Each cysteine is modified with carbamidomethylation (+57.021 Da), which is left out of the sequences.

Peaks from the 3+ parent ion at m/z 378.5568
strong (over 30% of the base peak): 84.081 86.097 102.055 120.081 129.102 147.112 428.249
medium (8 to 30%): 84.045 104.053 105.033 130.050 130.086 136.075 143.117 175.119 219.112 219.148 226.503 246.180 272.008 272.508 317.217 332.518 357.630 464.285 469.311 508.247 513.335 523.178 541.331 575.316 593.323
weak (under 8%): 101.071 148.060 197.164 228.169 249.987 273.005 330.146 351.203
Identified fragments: 86.097 is imm. L/I, 84.081 is imm. K-NH3, 120.081 is imm. F, 102.055 is imm. E, 147.112 is y1, 428.249 is b4, 129.102 is y1-H2O, 464.285 is y4, 84.045 is imm. E-H2O, 246.180 is y2, 317.217 is y3, 130.086 is y1-NH3, 593.323 is y5, 541.331 is b5, 219.112 is internal FA, 575.316 is y5-H2O, 513.335 is a5, 228.169 is b2
Top candidate: KVEAIEFAVK (99%)
Modified residues: none
Explained intensity: 70%
Bonds covered: 7 of 9
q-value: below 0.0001
From protein: Putative pyruvate, phosphate dikinase regulatory protein (BATR1942_10925, A0ABM5LYZ4)
Protein positions: 123-132
Neutral mass: 1132.649 Da

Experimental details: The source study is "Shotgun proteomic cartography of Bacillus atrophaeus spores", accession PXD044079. Sample origin: Bacillus atrophaeus ATCC 9372. Conditions of this sample: strain: ATCC 9372; material: spores; extract: SDS-PAGE single band, trypsin digest. Cleaved with trypsin. Data acquired on Q Exactive HF.